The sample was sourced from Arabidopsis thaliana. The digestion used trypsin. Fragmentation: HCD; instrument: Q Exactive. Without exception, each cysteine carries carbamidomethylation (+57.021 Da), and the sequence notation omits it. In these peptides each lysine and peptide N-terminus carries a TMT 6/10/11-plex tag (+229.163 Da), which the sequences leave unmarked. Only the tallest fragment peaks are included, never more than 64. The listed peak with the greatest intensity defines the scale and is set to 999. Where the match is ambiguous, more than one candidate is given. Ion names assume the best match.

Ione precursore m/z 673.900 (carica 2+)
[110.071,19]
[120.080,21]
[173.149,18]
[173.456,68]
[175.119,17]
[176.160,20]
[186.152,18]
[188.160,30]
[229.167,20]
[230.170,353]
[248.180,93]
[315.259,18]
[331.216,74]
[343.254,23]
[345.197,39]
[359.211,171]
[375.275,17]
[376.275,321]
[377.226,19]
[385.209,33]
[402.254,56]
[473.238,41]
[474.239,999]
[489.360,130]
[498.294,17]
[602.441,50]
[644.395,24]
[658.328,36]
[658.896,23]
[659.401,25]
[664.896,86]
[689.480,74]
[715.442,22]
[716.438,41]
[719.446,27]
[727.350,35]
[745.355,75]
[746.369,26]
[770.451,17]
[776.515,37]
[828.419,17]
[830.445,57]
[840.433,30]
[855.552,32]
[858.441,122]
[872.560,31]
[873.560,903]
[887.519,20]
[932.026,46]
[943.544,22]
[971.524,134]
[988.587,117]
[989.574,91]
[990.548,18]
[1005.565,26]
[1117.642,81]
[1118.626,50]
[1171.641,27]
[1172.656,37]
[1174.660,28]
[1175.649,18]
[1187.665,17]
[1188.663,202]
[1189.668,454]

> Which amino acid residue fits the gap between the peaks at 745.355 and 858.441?
A residue mass of 113.084, that of leucine or isoleucine (L/I), matches the observed gap of 113.086.

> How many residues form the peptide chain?
Residue count: 8.

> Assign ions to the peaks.
y1 (376.28), y2 (489.36), y3 (602.44), y4 (689.48), y5 (776.52), y6 (873.56), y7 (988.59), b1 (359.21), b2 (474.24), b4 (658.33), b5 (745.36), b6 (858.44), b7 (971.52), y6-H2O (855.55), b5-H2O (727.35), b6-H2O (840.43), a1 (331.22), a6 (830.45), p-H2O++ (664.90), internal-PSSL (385.21), internal-PSSLI (498.29), tag ion (230.17)

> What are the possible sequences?
EDPSSLIK
Estimated confidence: 0.99